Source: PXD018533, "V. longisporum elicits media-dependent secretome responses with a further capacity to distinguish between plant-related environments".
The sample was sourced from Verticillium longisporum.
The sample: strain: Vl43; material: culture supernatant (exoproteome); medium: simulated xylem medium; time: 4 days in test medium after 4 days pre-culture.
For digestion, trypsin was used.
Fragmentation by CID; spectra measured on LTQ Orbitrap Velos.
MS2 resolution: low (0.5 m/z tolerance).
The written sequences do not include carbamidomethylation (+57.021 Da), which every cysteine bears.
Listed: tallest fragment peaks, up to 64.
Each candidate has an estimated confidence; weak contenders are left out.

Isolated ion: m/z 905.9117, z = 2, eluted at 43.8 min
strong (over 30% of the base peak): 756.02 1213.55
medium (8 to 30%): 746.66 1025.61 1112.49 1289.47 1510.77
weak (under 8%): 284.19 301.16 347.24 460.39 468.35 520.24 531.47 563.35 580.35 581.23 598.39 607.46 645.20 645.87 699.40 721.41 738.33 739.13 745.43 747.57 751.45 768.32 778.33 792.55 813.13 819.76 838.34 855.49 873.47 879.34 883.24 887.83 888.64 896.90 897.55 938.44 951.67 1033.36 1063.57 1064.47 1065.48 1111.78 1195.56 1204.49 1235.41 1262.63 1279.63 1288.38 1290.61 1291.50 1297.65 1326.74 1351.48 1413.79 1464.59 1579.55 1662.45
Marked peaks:
347.24	y3 +N(deam)GR
460.39	y4 +L
721.41	y6 +NF
778.33	y7 +G
938.44	y8 +C
1025.61	y9 +S
1112.49	y10 +S
1213.55	y11 +T
1326.74	y12 +I
1510.77	y14 +PS
756.02	y14++
873.47	b8
1464.59	b13
1579.55	b14 +N(deam)
746.66	y14-H2O++
580.35	b5-H2O
581.23	b5-NH3
Call: WNPSITSSCGNFLN(deam)GR (near certain)
Monoisotopic mass: 1809.8104 Da
Mass error: -0.9 ppm
Intensity explained: 62%
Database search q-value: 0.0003
Neutral mass: 1809.809 Da